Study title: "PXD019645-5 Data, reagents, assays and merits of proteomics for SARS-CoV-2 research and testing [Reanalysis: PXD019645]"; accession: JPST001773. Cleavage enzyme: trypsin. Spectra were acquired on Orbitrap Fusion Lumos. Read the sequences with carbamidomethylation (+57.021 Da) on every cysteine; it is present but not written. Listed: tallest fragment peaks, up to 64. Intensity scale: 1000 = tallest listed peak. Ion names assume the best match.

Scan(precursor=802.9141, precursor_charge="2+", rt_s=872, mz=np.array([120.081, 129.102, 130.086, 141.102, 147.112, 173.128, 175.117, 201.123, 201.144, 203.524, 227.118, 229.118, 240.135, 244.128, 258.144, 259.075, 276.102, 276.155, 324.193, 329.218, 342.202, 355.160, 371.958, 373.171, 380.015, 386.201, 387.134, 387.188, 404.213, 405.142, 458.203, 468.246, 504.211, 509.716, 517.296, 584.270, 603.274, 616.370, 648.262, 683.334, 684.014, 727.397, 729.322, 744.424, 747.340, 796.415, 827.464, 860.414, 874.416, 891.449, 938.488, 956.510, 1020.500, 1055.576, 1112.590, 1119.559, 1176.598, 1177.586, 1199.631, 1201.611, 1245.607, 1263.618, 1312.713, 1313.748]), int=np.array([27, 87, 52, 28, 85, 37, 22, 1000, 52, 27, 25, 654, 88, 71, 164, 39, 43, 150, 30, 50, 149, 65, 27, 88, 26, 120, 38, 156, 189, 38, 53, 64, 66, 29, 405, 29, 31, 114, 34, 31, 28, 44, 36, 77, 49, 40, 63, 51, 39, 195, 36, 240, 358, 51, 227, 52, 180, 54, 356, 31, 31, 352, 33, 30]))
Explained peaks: {"y1-H2O": 129.102, "y1-NH3": 130.086, "y1": 147.112, "a2": 201.123, "b2": 229.118, "internal SGV": 244.128, "y2-H2O": 258.144, "internal M[Oxidation]Q": 276.102, "y2": 276.155, "b3-H2O": 324.193, "b3": 342.202, "internal SGVE": 373.171, "y3-H2O": 386.201, "internal EM[Oxidation]Q-H2O": 387.134, "y3-NH3": 387.188, "y3": 404.213, "internal EM[Oxidation]Q": 405.142, "b5-H2O": 468.246, "internal VEM[Oxidation]Q": 504.211, "y4": 517.296, "y5": 616.370, "y6-NH3": 727.397, "y6": 744.424, "y7-CH4SO": 827.464, "y7": 891.449, "y8": 1020.500, "y9-CH4SO": 1055.576, "y10-CH4SO": 1112.590, "y9": 1119.559, "y10": 1176.598, "y11-CH4SO": 1199.631, "b11": 1201.611, "y11-H2O": 1245.607, "y11": 1263.618, "y12-CH4SO": 1312.713}
Assignment: DIISGVEM[Oxidation]QVLQEK
Probability: 99%
Matched intensity: 81% | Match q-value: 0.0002 | Measured neutral mass: 1603.814 Da